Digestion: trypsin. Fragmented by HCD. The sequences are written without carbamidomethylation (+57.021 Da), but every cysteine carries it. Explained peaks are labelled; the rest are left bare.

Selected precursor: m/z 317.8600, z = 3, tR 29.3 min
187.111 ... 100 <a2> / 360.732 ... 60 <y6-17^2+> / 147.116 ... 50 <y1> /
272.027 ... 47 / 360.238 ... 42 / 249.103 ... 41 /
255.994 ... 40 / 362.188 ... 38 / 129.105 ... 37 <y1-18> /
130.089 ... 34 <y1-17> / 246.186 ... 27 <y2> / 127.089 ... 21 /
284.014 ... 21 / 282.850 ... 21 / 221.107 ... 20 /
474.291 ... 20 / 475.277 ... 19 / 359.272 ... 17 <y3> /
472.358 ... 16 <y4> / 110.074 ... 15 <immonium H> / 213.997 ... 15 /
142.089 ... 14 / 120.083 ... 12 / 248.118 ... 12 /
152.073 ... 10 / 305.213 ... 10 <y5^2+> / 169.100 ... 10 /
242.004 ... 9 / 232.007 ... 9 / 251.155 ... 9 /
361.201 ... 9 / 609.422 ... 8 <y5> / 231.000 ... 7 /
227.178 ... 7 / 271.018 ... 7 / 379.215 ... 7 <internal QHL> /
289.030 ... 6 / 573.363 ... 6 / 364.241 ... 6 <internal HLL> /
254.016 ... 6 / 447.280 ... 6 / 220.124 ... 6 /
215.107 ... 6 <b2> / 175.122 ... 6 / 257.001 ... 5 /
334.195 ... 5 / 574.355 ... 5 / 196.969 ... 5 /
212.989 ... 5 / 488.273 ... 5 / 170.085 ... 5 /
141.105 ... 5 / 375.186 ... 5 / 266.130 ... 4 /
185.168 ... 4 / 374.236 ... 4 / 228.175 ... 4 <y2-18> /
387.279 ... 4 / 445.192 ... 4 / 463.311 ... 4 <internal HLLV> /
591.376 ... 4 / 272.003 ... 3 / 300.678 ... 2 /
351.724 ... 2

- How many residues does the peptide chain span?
  Number of residues: 8.

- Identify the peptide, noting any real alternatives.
  DVQHLLVK
Reliability: high, 99%

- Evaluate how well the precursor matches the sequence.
  The mass error is +3.4 ppm, as the calculated m/z is 317.8589.

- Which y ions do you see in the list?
  y1, y2, y3, y4 and y5.